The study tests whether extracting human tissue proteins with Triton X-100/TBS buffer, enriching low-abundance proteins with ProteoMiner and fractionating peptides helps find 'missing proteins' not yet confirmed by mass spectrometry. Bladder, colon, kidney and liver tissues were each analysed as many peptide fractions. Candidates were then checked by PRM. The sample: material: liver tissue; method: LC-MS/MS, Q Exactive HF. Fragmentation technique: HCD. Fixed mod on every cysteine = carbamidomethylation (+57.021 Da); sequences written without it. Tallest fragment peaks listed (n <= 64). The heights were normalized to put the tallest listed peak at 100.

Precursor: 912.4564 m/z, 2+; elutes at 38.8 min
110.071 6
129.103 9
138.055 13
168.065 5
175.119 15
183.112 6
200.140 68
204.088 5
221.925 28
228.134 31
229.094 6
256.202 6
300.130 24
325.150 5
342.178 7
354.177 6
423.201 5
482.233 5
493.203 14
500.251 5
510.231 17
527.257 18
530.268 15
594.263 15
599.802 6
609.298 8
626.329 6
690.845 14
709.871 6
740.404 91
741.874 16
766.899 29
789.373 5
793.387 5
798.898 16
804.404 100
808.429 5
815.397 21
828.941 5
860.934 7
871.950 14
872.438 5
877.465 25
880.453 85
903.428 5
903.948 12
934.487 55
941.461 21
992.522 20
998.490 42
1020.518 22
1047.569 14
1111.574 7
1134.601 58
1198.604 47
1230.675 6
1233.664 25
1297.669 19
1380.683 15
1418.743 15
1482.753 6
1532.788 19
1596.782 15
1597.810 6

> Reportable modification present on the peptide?
Yes (oxidation on M15).

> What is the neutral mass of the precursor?
1822.898 Da, the result of (m/z minus 1.00728) times 2.

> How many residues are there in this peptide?
It has 19 residues.

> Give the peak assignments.
mz,ion
110.071,imm(H)
175.119,y1
200.140,a2
228.134,b2
229.094,internal NGG
300.130,internal NGGA
325.150,b3-NH3
342.178,b3
510.231,b6-NH3
527.257,b6
530.268,y6-CH4SO
594.263,y6
599.802,y12 2+
609.298,b7-NH3
626.329,b7
740.404,y8-CH4SO
741.874,y16 2+
766.899,y17-CH4SO 2+
798.898,y17 2+
804.404,y8
808.429,b9-H2O
877.465,y9-CH4SO
903.948,prec-NH3 2+
934.487,y10-CH4SO
941.461,y9
992.522,a11
998.490,y10
1020.518,b11
1047.569,y11-CH4SO
1111.574,y11
1134.601,y12-CH4SO
1198.604,y12
1230.675,b13
1233.664,y13-CH4SO
1297.669,y13
1418.743,y16-CH4SO
1482.753,y16
1532.788,y17-CH4SO
1596.782,y17

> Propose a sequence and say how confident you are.
NINGGAVSLGHPIGM[Oxidation]SGAR
Match confidence: probable

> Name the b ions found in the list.
b2, b3, b6, b7, b11 and b13.

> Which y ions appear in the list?
y1, y6, y8, y9, y10, y11, y12, y13, y16 and y17.

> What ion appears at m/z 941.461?
The peak at m/z 941.461 is the ion y9, which here means the last 9 residues (HPIGMSGAR), charge 1+.